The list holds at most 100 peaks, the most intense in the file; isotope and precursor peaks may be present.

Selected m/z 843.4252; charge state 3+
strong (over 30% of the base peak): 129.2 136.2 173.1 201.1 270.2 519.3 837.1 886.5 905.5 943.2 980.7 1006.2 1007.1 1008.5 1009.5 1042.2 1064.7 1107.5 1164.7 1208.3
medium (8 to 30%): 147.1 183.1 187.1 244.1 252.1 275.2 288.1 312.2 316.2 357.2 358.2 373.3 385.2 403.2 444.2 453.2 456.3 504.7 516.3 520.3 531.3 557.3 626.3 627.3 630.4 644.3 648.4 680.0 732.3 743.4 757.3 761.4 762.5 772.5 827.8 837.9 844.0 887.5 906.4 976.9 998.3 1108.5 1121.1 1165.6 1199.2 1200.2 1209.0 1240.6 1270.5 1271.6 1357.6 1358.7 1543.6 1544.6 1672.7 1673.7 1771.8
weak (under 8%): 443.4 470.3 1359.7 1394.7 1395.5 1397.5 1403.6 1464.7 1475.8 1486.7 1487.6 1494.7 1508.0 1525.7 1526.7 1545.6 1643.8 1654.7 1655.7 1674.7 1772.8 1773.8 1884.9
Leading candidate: ISSLDQLVEGESYVCGSIEPFKK (0.99)
Mods: none | Chemical formula: C112H178N26O38S | Mass error: +0.9 ppm | Explained intensity: 66% | Bonds covered: 20 of 22 | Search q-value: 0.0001 | From protein: Serine/threonine-protein kinase DCLK1 (Dclk1, Q9JLM8) | Taxon: Mus musculus | Neutral mass: 2527.254 Da | Order not fixed by the main ion series: G16-S17, P20-F21
Fragment assignments:
147.1	y1
275.2	y2
519.3	y4
648.4	y5
761.4	y6
905.5	y8
1008.5	y9
504.7	y9++
1107.5	y10
1270.5	y11
1357.6	y12
1486.7	y13
1543.6	y14
772.5	y14++
1672.7	y15
837.1	y15++
1771.8	y16
886.5	y16++
1884.9	y17
943.2	y17++
1064.7	y19++
1121.1	y20++
1164.7	y21++
1208.3	y22++
201.1	b2
288.1	b3
516.3	b5
644.3	b6
757.3	b7
743.4	y6-H2O
1525.7	y14-H2O
1654.7	y15-H2O
1199.2	y22-H2O++
183.1	b2-H2O
270.2	b3-H2O
626.3	b6-H2O
1240.6	b12-H2O
1403.6	b13-H2O
173.1	a2
453.2	y8++ or y12+++
136.2	imm. Y
520.3	y4 iso1
906.4	y8 iso1
1009.5	y9 iso1
1108.5	y10 iso1
1271.6	y11 iso1
1358.7	y12 iso1
1487.6	y13 iso1
1526.7	y14-H2O iso1
1544.6	y14 iso1
1673.7	y15 iso1
1772.8	y16 iso1

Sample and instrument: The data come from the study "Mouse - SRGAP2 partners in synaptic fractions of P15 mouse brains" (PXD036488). The sample originates from Mus musculus. Sample conditions: strain: Swiss; material: brain synaptic membrane fraction; time: postnatal day 15; extract: co-immunoprecipitation, on-bead tryptic digest. The proteins underwent trypsin digestion. The peptide ions were fragmented by HCD; the mass spectrometer was Orbitrap Fusion. Low-resolution MS/MS; allow 0.5 m/z on fragment masses.